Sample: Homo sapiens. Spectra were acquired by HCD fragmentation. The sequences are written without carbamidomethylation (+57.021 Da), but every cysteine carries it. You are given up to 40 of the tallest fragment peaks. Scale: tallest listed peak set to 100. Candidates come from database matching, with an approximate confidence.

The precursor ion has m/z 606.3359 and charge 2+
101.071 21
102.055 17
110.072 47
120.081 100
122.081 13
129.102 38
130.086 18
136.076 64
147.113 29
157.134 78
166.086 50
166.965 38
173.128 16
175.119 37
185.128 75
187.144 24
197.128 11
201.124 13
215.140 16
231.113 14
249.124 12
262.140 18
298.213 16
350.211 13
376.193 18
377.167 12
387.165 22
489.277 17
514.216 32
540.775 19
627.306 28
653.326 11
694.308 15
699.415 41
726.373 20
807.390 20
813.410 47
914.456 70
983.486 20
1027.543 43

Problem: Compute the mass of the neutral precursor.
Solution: 1210.657 Da, from (m/z − 1.00728) × 2.

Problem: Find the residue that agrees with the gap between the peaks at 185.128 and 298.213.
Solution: Gap 113.085: leucine or isoleucine (L/I), residue mass 113.084.

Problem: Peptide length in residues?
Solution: Residues: 11.

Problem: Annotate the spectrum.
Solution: imm(H) = 110.072 | y1-18 = 129.102 | y1-17 = 130.086 | y1 = 147.113 | a2 = 157.134 | b2 = 185.128 | internal LT-28 = 187.144 | internal LT-18 = 197.128 | internal LT = 215.140 | y2 = 262.140 | b3 = 298.213 | y3 = 377.167 | y4 = 514.216 | y5 = 627.306 | y6 = 726.373 | y7 = 813.410 | y8 = 914.456 | y9 = 1027.543

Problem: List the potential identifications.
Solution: {"ALLTSVLHDDK": "99%"}

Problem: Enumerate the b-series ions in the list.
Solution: b2 and b3.

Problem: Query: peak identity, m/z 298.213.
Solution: The ion b3 gives the peak at m/z 298.213; it corresponds to the first 3 residues (ALL), charge 1+.